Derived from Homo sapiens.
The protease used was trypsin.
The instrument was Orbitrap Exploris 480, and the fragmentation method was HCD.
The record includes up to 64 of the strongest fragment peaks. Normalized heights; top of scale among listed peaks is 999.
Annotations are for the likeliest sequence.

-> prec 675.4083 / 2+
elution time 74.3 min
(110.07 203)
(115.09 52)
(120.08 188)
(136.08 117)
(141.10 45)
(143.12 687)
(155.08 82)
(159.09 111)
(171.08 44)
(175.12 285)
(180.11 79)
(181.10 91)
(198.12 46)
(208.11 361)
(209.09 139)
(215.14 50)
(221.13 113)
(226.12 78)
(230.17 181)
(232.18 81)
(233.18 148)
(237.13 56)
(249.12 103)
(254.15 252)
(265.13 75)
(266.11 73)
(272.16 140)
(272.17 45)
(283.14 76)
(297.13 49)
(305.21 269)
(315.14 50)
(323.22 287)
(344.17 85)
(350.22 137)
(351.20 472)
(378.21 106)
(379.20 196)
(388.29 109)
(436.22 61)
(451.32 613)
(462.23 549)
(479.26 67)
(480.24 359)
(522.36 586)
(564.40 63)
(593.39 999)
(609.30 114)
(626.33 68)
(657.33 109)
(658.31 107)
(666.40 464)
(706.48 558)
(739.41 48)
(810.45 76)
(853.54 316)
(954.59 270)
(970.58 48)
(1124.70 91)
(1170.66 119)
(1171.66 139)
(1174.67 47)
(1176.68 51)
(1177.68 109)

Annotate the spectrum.
451.32 (y1+ +K[TMTpro]); 522.36 (y2+ +A); 593.39 (y3+ +A); 706.48 (y4+ +I); 853.54 (y5+ +F); 954.59 (y6+ +T); 1124.70 (y8+ +GI); 226.12 (b2+ +QP); 283.14 (b3+ +G); 208.11 (b2-H2O+); 209.09 (b2-NH3+); 265.13 (b3-H2O+); 266.11 (b3-NH3+); 378.21 (b4-H2O+); 379.20 (b4-NH3+); 479.26 (b5-H2O+); 480.24 (b5-NH3+); 626.33 (b6-H2O+); 739.41 (b7-H2O+); 810.45 (b8-H2O+); 198.12 (a2+); 666.40 (precursor-H2O++); 155.08 (internal PG); 215.14 (internal IT); 221.13 (internal TF-CO); 249.12 (internal TF); 254.15 (internal GIT-H2O); 272.16 (internal GIT); 120.08 (imm. F); 305.21 (tag ion)

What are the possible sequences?
QPGITFIAAK[TMTpro] (prob. 0.99)

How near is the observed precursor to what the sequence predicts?
The computed m/z is 675.4092; the error is therefore -1.4 ppm.

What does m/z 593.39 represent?
The ion at m/z 593.39 is y3+, corresponding to the last 3 residues (AAK), charge 1+.